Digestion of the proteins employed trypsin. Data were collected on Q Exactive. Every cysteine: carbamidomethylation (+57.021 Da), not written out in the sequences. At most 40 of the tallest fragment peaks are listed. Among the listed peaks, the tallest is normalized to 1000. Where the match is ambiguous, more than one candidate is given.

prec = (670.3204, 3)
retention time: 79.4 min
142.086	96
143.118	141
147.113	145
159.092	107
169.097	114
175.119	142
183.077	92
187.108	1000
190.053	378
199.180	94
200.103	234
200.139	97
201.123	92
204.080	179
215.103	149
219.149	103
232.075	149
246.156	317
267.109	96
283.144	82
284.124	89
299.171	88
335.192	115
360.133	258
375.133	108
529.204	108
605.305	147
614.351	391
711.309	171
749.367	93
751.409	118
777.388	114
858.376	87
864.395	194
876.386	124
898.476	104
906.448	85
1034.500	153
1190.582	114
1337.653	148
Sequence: HEFDISFVGIDGQ(deam)EVTSK
P(correct): 85%
Also possible: anything else (confidence 15%)
Elemental formula: C89H133N21O32
Precursor error: -1.6 ppm
Matched intensity: 19%
Bonds covered: 8 of 17
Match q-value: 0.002
Residues the ladder does not order: H1-E2, F3-D4, I5-F7, G9-I10, G12-V15, T16-S17
Fragment assignments: {"864.395": "y8", "711.309": "b6-H2O", "1034.500": "y10", "147.113": "y1", "876.386": "b7", "335.192": "y3", "529.204": "b4", "267.109": "b2", "749.367": "y7", "858.376": "b7-H2O"}